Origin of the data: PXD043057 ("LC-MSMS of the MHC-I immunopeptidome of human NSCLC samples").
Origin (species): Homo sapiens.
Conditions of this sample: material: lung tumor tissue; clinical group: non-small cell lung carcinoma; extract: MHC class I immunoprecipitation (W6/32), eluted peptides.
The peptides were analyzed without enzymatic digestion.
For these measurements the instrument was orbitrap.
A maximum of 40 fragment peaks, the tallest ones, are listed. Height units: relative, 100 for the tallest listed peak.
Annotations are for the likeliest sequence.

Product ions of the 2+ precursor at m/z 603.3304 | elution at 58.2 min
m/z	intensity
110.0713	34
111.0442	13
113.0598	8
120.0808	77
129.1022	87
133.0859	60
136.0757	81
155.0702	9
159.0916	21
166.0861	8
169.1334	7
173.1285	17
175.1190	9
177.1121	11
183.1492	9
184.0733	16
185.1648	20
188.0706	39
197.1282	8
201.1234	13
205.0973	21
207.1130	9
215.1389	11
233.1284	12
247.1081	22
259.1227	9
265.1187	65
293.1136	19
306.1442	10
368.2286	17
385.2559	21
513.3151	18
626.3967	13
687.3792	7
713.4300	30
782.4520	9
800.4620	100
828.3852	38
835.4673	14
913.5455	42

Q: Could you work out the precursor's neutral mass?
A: 1204.646 Da; that is (m/z − 1.00728) times 2.

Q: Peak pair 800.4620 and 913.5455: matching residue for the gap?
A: The gap equals 113.0835 and corresponds to leucine or isoleucine (L/I), which has a residue mass of 113.0841.

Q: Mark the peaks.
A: 385.2559 is y3 +PRL; 513.3151 is y4 +Q; 626.3967 is y5 +L; 713.4300 is y6 +S; 800.4620 is y7 +S; 913.5455 is y8 +L; 293.1136 is b2 +EY; 368.2286 is y3-NH3; 782.4520 is y7-H2O; 265.1187 is a2; 173.1285 is internal LS-CO; 201.1234 is internal LS; 136.0757 is immonium Y

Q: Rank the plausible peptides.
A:
1) EYLSSLQPRL, probability 99%

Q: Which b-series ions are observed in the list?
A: b2.

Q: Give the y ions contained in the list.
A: y3, y4, y5, y6, y7 and y8.